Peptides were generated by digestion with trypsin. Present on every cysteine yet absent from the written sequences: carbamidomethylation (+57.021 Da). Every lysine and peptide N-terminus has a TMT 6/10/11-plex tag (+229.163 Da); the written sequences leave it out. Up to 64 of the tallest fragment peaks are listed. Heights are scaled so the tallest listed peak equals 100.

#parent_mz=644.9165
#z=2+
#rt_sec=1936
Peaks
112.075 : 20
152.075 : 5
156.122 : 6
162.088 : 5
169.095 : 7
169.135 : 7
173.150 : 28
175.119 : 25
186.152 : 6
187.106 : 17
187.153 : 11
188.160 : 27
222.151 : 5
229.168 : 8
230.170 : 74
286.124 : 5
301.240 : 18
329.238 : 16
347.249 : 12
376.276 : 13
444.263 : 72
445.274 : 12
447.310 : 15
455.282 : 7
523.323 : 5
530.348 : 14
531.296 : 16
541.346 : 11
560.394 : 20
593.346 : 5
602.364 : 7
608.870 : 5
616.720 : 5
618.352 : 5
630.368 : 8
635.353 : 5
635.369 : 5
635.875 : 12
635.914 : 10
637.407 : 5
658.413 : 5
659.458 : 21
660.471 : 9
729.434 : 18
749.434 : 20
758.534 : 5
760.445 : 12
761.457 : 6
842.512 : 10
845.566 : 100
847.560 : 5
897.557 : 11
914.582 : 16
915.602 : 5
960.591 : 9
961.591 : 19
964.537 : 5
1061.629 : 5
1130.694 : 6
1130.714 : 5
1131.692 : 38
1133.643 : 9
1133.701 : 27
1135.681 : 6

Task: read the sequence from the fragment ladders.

The neutral mass calculated from the precursor m/z 644.9165 and charge 2+ is 1287.818 Da.

y series | from C-terminus | start H2O + H+ (19.018):
y1 376.276: +357.258 = K(+229.16)
y2 447.310: +71.034 = A
y3 560.394: +113.084 = L/I
y4 659.458: +99.064 = V
y5 758.534: +99.076 = V
y6 845.566: +87.032 = S
y7 960.591: +115.025 = a mass that would fit D
Remainder from the last y ion to MH+: 328.23 = V with the terminal +229.16

Stepping through the b ions from the N-terminus, beginning from a proton (1.007):
b1 329.238: +328.231 = V with the terminal +229.16
b2 444.263: +115.025 = a mass that would fit D
b3 531.296: +87.033 = S
b4 630.368: +99.072 = V
b5 729.434: +99.066 = V
b6 842.512: +113.078 = L/I
Delta mass, final b ion to full peptide (MH+ minus water): 428.30 = a gap consistent with A + K(+229.16)

The steps fix V[gap 115.025]SVVLAK, where a mass stands for residues that they leave open. L = Leu or Ile.

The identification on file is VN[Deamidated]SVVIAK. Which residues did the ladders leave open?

- N[Deamidated]: calculated 115.027, observed 115.025
Total: 1287.817 Da calculated, 1287.818 Da from the precursor.

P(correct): 0.99
Fragment annotation:
230.17	cleaved tag
301.24	a(1)
329.24	b(1)
376.28	y(1)
444.26	b(2)
447.31	y(2)
531.30	b(3)
560.39	y(3)
630.37	b(4)
635.91	precursor-18(2+)
659.46	y(4)
729.43	b(5)
758.53	y(5)
842.51	b(6)
845.57	y(6)
960.59	y(7)